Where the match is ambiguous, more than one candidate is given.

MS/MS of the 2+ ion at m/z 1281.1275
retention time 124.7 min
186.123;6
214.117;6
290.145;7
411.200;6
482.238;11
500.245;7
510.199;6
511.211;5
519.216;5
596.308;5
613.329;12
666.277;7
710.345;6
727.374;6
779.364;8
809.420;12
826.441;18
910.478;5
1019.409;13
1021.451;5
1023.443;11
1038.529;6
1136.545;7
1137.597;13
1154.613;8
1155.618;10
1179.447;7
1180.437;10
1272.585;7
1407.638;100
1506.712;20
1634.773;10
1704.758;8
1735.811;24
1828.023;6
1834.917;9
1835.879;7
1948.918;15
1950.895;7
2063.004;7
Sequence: NVNTALNVTQVPSSIEDIFNDDR (99%)
Modified residues: none | Theoretical neutral mass: 2560.2405 Da | Precursor mass error: -0.0 ppm | Cleavages seen: 13 of 22 | Precursor neutral mass: 2560.240 Da | Stretches of unproven order: N1-V2, N3-A5, P12-I15, E16-D17, N20-D21, D22-R23
Ion assignments:
290.145,y2
519.216,y4
666.277,y5
779.364,y6
1023.443,y8
1407.638,y12
1506.712,y13
1634.773,y14
1735.811,y15
1948.918,y17
214.117,b2
500.245,b5
613.329,b6
727.374,b7
826.441,b8
1154.613,b11
411.200,b4-H2O
482.238,b5-H2O
596.308,b6-NH3
710.345,b7-NH3
809.420,b8-NH3
1038.529,b10-NH3
1137.597,b11-NH3
186.123,a2
1155.618,b11 M+1

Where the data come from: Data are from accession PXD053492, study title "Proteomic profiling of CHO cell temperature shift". This one is from Cricetulus griseus. Conditions of this sample: strain: CHO-K1 (monoclonal antibody producing); material: cells; medium: SFM-II; treatment: temperature shift to 31 °C. Proteins were cut into peptides with trypsin. The fragmentation method was HCD, and the measurements were made on Orbitrap Eclipse.